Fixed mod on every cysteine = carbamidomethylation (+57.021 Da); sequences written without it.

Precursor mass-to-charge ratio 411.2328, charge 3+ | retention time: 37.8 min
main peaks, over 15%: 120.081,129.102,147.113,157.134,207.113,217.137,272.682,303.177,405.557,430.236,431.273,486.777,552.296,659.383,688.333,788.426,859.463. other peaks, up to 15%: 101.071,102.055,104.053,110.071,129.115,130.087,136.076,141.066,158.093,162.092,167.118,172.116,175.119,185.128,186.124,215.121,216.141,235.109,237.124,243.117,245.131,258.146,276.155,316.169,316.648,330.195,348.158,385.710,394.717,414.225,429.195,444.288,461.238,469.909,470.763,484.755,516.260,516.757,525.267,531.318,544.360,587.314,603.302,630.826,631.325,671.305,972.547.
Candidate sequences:
  KMLAEDLKQR, near certain, 99%
Modified residues: none | Precursor error: +0.9 ppm | Matched intensity: 59% | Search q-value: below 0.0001 | Order not fixed by the main ion series: none
Fragment ions: 272.682 (y4(2+)), 859.463 (y7), 405.557 (prec-17(3+)), 486.777 (y8(2+)), 552.296 (y9(2+)), 217.137 (int(ML-28)), 431.273 (y3), 157.134 (int(LA-28)), 303.177 (y2), 430.236 (y7(2+)), 788.426 (y6), 659.383 (y5), 688.333 (b6), 185.128 (int(LA)), 245.131 (int(ML)), 104.053 (immonium M), 102.055 (immonium E), 544.360 (y4), 175.119 (y1), 394.717 (y6(2+)), 671.305 (b6-17), 330.195 (y5(2+)), 216.141 (y3(2+)), 972.547 (y8), 316.169 (int(MLA)), 429.195 (int(LAED)), 101.071 (immonium Q), 385.710 (y6-18(2+)), 158.093 (y1-17), 243.117 (b2-17), 129.115 (immonium R)

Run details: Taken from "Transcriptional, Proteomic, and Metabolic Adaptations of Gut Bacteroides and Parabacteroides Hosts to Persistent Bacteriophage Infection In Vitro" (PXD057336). The proteins were cleaved with trypsin. The peptide ions were fragmented by HCD; the mass spectrometer was Orbitrap Exploris 480.